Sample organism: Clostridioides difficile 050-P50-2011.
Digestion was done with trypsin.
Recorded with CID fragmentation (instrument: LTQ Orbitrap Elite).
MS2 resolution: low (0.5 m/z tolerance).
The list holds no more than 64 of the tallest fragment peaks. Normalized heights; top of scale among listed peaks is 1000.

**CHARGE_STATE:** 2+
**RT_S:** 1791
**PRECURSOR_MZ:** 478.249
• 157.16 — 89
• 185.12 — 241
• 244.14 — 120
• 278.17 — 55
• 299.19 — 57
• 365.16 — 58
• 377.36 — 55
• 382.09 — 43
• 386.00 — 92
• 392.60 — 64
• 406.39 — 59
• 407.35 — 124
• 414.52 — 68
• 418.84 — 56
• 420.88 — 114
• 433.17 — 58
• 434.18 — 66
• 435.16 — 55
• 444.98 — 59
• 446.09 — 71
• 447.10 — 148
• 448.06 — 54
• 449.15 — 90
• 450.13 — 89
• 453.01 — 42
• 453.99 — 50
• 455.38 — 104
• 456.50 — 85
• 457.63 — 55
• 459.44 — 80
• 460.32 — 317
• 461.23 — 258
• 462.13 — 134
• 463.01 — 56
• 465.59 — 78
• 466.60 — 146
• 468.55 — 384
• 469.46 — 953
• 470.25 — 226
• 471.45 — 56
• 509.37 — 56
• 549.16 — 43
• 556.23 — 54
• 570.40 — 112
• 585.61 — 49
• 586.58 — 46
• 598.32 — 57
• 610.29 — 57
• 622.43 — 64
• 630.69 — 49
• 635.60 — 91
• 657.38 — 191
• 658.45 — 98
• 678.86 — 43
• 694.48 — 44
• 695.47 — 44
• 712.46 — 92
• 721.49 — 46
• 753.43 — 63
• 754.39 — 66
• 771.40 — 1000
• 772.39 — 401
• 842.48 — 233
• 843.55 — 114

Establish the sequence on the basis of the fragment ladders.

The precursor at m/z 478.249, charge 2+, has a neutral mass of 954.483 Da.

Stepping through the y ions from the C-terminus, beginning from water plus a proton (19.018):
y2 244.14: +225.12 = a gap that fits K/Q + P (order open)
y3 407.35: +163.21 = Y
y4 570.40: +163.05 = Y
y5 657.38: +86.98 = S
y6 771.40: +114.02 = N
y7 842.48: +71.08 = A
From: last y ion; to: whole peptide (MH+); difference: 113.01 = L/I

Here is the b series, read from the N-terminus and starting from a proton (1.007):
b2 185.12: +184.11 = a gap that fits A + L/I, or P + S (order open)
b3 299.19: +114.07 = N
b 712.46: +413.27 = a gap of unknown composition
Step from the last b ion to MH+ less water: 225.02 = a gap that fits K/Q + P (order open)

Putting the steps together: LANSYY[225.12 Da]. This is not a full sequence. L stands for leucine or isoleucine, which have the same mass.

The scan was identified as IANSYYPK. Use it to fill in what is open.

Gap 225.12 -> PK (225.148)
Whole peptide: calculated 954.481 Da, measured 954.483.

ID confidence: confident, 99%
Peak annotations:
| m/z | ion |
|---|---|
| 157.16 | a2 |
| 185.12 | b2 |
| 244.14 | y2 |
| 299.19 | b3 |
| 407.35 | y3 |
| 469.46 | p-H2O 2+ |
| 570.40 | y4 |
| 657.38 | y5 |
| 658.45 | y5 iso1 |
| 694.48 | b6-H2O |
| 695.47 | b6-NH3 |
| 712.46 | b6 |
| 753.43 | y6-H2O |
| 754.39 | y6-NH3 |
| 771.40 | y6 |
| 772.39 | y6 iso1 |
| 842.48 | y7 |
| 843.55 | y7 iso1 |